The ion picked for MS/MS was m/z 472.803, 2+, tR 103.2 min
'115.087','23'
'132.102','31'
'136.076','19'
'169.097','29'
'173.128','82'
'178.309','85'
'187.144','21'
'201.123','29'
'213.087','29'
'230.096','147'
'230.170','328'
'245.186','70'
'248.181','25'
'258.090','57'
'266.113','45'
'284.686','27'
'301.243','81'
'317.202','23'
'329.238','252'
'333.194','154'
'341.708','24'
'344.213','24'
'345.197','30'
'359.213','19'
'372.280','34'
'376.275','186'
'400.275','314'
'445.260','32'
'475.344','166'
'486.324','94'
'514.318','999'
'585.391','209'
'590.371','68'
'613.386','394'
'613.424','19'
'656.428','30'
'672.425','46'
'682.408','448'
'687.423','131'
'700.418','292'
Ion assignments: 132.102 [y1], 245.186 [y2], 329.238 [b1], 400.275 [b2], 514.318 [b3], 613.386 [b4], 700.418 [b5], 682.408 [b5-18], 301.243 [a1], 372.280 [a2], 486.324 [a3], 585.391 [a4], 672.425 [a5], 173.128 [int SL-28], 201.123 [int SL], 230.170 [tag ion]
Assignment: [TMT6plex]-VANVSLL
Chance of being right: 99%
Molecular formula: C40[13C]4H78N9[15N]O12; Intensity explained: 72%; Cleavages seen: 6 of 6; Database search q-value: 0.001; Source protein: Small ribosomal subunit protein uS12 (Rps23, P62267); Position in protein: 125-131; Protein's organism: Mus musculus; Termini: one end was not made by the enzyme

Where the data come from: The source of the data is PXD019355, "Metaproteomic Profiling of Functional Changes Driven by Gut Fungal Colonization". Organism(s): Mus musculus. Recorded for this sample: material: jejunal tissue. The digesting enzyme was trypsin. Instrument: Orbitrap Fusion Lumos; fragmentation: HCD.